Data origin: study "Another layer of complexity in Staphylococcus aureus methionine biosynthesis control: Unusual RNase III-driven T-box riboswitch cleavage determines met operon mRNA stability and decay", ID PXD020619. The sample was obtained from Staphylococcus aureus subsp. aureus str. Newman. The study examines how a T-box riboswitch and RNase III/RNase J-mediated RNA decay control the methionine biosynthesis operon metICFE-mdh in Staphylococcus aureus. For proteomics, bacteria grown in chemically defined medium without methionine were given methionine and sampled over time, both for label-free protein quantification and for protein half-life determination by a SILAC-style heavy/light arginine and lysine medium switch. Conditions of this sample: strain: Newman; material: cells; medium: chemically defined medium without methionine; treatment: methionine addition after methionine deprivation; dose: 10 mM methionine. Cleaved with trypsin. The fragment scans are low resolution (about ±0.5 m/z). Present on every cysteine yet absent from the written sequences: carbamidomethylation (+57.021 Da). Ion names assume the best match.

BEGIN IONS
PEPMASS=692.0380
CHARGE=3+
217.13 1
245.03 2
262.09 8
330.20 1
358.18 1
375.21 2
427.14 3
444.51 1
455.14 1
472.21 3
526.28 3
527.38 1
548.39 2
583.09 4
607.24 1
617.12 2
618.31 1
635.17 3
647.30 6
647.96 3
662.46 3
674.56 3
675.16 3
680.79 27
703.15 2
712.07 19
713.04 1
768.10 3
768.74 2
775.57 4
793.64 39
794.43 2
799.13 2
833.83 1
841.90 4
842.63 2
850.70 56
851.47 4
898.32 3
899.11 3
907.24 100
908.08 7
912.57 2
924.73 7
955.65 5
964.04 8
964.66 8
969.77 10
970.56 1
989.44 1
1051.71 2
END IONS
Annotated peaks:
662.46: y5
775.57: y6
526.28: y8(2+)
583.09: y9(2+)
647.30: y10(2+)
712.07: y11(2+)
793.64: y12(2+)
850.70: y13(2+)
907.24: y14(2+)
964.04: y15(2+)
262.09: b2
375.21: b3
472.21: b4-17
Proposed sequence: FNLNYEEIYILNHILR[+10.0083], probability 99%
Mods: a heavy SILAC label on R16
Chemical formula: C91[13C]6H146N20[15N]4O26
Precursor mass error: -0.1 ppm
Protein: HTH-type transcriptional regulator SarR (sarR, Q7A2M3)
Taxon: Staphylococcus aureus
Order not shown by the fragments: Y9-I10, N12-R16